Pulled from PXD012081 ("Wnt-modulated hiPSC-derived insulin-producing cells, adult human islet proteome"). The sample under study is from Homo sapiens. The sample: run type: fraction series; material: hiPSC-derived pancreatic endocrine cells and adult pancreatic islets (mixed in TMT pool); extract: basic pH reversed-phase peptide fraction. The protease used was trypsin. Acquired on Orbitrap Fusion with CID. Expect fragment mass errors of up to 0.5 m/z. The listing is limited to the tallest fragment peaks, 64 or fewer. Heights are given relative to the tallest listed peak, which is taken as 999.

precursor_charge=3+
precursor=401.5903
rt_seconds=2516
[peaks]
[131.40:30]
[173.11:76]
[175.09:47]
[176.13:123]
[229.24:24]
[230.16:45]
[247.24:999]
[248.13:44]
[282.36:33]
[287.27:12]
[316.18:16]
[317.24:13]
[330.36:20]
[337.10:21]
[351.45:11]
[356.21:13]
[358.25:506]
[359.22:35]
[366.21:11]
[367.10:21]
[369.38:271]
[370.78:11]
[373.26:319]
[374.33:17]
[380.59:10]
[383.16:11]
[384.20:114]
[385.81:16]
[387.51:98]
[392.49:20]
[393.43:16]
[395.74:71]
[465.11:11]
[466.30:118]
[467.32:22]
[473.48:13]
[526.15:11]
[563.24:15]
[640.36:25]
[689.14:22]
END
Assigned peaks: {"175.09": "y1", "640.36": "y6", "369.38": "y7^2", "367.10": "b1", "466.30": "b2", "282.36": "b3^2", "387.51": "b5^2", "395.74": "precursor-H2O^3", "467.32": "b2+i"}
Ranked matches:
  [TMT6plex]-HVPPLALAR: high
Mods: a TMT 6/10/11-plex tag on the N-terminus | Molecular formula: C53[13C]4H96N15[15N]O12 | Theoretical neutral mass: 1201.7498 Da | Mass error: -0.6 ppm | Matched intensity: 21% | Backbone bonds with an ion: 5 of 8 | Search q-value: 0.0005 | Protein match: Four-jointed box protein 1 (FJX1, Q86VR8) | Protein positions: 206-214 | Observed mass: 1201.749 Da | Order not shown by the fragments: P4-L5, A6-A8